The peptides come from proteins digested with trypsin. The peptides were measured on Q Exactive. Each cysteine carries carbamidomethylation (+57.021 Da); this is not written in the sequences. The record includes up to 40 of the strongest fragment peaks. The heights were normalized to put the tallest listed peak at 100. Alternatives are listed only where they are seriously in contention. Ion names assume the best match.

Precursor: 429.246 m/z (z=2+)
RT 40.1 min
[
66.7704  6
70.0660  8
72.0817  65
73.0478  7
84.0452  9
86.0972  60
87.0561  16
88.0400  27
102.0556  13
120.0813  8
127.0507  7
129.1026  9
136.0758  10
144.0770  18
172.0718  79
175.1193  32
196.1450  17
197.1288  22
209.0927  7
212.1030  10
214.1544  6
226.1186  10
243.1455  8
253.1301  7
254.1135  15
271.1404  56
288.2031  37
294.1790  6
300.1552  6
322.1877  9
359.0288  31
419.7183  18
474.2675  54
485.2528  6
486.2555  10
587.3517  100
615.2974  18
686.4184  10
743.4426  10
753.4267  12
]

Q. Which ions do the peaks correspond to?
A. 175.1193 y1 +R; 288.2031 y2 +I; 474.2675 y4 +GE; 587.3517 y5 +L; 294.1790 y5++; 686.4184 y6 +V; 743.4426 y7 +G; 172.0718 b2 +NG; 271.1404 b3 +V; 253.1301 b3-H2O; 254.1135 b3-NH3; 87.0561 a1; 144.0770 a2; 243.1455 a3; 300.1552 int LGE; 72.0817 immonium V; 84.0452 immonium E-H2O; 86.0972 immonium L/I; 102.0556 immonium E

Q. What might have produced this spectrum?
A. NGVLGEIR (prob. 99%)

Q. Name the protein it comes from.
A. DNA-binding protein (Pden_2263, A1B4B1), residues 44 to 51.

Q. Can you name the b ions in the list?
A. b2 and b3.

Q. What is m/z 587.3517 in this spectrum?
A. m/z 587.3517 = y5; the last 5 residues (LGEIR), charge 1+.

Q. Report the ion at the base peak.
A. The peak at m/z 587.3517 belongs to y5, i.e. the last 5 residues (LGEIR), charge 1+.